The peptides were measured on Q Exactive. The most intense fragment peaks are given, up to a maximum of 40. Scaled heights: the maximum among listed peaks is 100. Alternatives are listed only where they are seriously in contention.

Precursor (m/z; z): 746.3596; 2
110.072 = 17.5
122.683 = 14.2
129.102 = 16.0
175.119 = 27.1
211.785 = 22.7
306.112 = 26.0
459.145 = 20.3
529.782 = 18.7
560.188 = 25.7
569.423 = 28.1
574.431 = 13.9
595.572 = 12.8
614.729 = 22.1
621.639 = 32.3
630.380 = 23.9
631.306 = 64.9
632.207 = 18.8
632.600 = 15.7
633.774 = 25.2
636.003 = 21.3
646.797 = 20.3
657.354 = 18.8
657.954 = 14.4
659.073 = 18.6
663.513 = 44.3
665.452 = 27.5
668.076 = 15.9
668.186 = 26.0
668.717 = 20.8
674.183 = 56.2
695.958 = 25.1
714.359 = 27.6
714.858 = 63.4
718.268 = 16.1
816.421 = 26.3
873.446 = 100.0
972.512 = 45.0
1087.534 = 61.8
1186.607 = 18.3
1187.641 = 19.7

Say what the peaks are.
175.119  y1
631.306  y5
816.421  y7
873.446  y8
972.512  y9
1186.607  y11
306.112  b3
714.359  precursor-64^2+

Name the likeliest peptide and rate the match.
ASM[Oxidation]VDVGGKPETER
Estimated probability: 0.99
Could also be: none in contention

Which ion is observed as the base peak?
The peak at m/z 873.446 is the ion y8, which here means the last 8 residues (GGKPETER), charge 1+.

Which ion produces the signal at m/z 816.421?
Assignment for m/z 816.421: y7, i.e. the last 7 residues (GKPETER), charge 1+.

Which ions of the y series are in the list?
y1, y5, y7, y8, y9 and y11.

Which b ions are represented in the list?
b3.